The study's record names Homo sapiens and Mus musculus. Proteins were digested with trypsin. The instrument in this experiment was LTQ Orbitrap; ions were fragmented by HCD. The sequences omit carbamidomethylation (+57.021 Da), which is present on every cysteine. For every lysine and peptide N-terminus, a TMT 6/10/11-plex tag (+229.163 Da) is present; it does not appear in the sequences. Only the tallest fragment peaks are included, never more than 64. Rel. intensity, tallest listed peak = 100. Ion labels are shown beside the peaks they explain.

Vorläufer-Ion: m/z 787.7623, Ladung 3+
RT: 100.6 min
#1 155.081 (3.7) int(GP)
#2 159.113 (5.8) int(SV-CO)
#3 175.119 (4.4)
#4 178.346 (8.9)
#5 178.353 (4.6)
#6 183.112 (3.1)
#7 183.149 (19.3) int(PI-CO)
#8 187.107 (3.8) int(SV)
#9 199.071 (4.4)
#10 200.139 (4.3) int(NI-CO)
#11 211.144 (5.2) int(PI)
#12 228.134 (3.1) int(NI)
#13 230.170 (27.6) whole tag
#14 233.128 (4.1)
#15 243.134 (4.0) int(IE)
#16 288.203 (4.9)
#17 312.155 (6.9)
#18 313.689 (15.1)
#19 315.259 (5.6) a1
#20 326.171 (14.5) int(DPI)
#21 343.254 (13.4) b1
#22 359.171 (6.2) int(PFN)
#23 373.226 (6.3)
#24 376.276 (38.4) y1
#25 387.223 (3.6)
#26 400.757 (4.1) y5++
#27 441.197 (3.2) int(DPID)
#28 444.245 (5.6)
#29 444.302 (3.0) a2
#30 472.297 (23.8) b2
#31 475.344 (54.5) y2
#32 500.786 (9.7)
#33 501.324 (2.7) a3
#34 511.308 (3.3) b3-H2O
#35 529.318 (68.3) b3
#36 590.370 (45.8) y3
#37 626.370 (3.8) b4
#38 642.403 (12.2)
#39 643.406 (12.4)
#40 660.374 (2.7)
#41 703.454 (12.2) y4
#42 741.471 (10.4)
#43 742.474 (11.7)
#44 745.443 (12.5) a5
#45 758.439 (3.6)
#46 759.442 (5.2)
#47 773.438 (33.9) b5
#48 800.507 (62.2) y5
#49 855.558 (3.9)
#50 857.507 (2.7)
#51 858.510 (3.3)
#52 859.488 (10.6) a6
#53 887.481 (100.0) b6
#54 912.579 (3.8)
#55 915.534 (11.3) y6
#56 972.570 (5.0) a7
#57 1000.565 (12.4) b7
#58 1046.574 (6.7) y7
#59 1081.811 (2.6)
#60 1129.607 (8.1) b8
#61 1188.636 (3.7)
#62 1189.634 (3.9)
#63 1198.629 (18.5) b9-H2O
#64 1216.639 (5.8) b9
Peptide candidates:
  LEGPFNIESVMDPIDVK, very high, 99%
Mods: only the fixed ones | Formula: C101[13C]8H175N21[15N]2O32S | Calculated mass: 2360.2703 Da | Bonds covered: 16 of 16 | Measured neutral mass: 2360.265 Da | Order taken from the database: none